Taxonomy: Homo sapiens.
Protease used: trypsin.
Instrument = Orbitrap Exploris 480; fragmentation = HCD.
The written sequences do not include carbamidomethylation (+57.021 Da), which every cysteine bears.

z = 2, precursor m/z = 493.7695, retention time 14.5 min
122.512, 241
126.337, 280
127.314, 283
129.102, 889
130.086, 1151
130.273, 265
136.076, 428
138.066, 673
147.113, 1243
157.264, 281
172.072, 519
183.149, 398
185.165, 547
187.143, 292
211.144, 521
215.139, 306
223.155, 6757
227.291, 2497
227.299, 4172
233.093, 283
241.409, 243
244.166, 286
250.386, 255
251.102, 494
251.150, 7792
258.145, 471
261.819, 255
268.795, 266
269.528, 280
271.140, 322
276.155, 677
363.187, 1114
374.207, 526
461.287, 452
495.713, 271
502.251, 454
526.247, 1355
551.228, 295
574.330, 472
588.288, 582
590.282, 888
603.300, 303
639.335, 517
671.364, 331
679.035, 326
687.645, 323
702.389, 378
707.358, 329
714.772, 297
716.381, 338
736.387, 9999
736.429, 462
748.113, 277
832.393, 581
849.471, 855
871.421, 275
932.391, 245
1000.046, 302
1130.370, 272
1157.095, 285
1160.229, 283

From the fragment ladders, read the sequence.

With a charge of 2+, the precursor at m/z 493.7695 amounts to 985.524 Da as a neutral molecule.

With water plus a proton (19.018) as the starting point, the y ladder from the C-terminus reads:
y1 147.113: +128.095 = K
y2 276.155: +129.042 = E
y3 363.187: +87.032 = S
y4 526.247: +163.060 = Y
y5 639.335: +113.088 = L/I
y6 736.387: +97.052 = P
y7 849.471: +113.084 = L/I
From the final y ion to the full peptide (MH+): 137.06 = H

Reading the b ions from the N-terminus, with a proton (1.007) as the start:
b2 251.150: +250.143 = a gap that fits H + L/I (order open)
b4 461.287: +210.137 = a gap that fits L/I + P (order open)

The assignment is HLPIYSEK, and calculation gives its mass as 985.523 Da. Caveat: nothing in these steps tells L from I.

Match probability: 0.99
Fragment annotation: 129.102: y(1)-H2O, 130.086: y(1)-NH3, 136.076: imm. Y, 147.113: y(1), 183.149: int(LP-CO), 211.144: int(LP), 223.155: a(2), 233.093: int(YS-H2O), 251.102: int(YS), 251.150: b(2), 258.145: y(2)-H2O, 276.155: y(2), 363.187: y(3), 374.207: int(PIY), 461.287: b(4), 526.247: y(4), 590.282: int(PIYSE), 639.335: y(5), 736.387: y(6), 849.471: y(7)